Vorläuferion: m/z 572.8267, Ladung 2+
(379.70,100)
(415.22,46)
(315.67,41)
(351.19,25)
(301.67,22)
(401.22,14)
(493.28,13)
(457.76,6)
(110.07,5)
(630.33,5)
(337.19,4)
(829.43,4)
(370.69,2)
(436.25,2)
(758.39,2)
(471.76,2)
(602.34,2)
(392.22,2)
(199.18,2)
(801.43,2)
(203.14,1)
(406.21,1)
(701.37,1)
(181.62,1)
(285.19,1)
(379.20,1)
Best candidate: [TMTpro]-MGHAGAIIA
Certainty: 99%
Modified residues: a TMTpro tag on the N-terminus
Molecular formula: C44[13C]7H86N12[15N]2O13S
Calculated monoisotopic mass: 1143.6395 Da
Precursor mass error: -0.6 ppm
Share of listed intensity explained: 70%
Bonds covered: 7 of 8
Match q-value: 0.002
Protein: Succinate--CoA ligase [ADP/GDP-forming] subunit alpha, mitochondrial (SUCLG1, P53597)
Protein's organism: Homo sapiens
Measured neutral mass: 1143.639 Da
Stretches of unproven order: I8-A9
Fragment annotation:
(379.70,100) [b5++]
(415.22,46) [b6++]
(315.67,41) [?]
(351.19,25) [b4++]
(301.67,22) [?]
(401.22,14) [?]
(493.28,13) [b2]
(457.76,6) [?]
(110.07,5) [Imm-H]
(630.33,5) [b3]
(337.19,4) [?]
(829.43,4) [b6]
(370.69,2) [b5-H2O++]
(436.25,2) [b1]
(758.39,2) [b5]
(471.76,2) [b7++]
(602.34,2) [a3]
(392.22,2) [?]
(199.18,2) [?]
(801.43,2) [a6]
(203.14,1) [y2]
(406.21,1) [b6-H2O++]
(701.37,1) [b4]
(181.62,1) [?]
(285.19,1) [?]
(379.20,1) [?]

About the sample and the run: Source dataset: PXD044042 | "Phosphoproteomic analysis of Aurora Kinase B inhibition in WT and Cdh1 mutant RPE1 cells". Material from Homo sapiens was analysed. Enzyme used for proteolysis: trypsin. Data were collected with HCD fragmentation on Orbitrap Eclipse.